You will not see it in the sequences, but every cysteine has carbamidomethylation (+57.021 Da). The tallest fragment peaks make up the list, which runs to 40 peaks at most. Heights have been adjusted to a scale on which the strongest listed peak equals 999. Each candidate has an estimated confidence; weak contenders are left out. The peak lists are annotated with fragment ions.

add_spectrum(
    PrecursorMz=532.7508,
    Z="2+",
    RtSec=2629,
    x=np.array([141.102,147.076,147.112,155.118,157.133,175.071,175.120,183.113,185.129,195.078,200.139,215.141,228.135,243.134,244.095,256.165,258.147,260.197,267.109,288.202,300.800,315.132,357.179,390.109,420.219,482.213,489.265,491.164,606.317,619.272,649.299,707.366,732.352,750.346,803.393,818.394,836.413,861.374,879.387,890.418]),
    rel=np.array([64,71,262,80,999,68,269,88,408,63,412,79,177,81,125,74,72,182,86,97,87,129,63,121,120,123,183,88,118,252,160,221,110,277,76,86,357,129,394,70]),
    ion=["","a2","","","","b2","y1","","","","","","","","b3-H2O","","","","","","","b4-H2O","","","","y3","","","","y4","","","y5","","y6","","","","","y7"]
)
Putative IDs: {"SSSALHFCR": "99%"}
Error: +0.1 ppm
Explained intensity: 19%
Bonds covered: 6 of 8
Source protein: Metabolism of cobalamin associated B (Mmab, A0ABK0L5G5)
Location: 172-180
Taxon: Rattus norvegicus

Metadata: Sampled organism(s): Rattus norvegicus. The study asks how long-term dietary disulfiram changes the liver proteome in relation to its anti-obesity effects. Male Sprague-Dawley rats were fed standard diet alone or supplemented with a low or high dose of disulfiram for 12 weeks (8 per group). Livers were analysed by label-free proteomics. The sample: strain: Sprague-Dawley; material: liver; treatment: none (standard diet alone); dose: 0 mg/kg body weight; medium: standard diet; time: 12 weeks. Digested with trypsin. MS/MS on Q Exactive, fragmentation by HCD.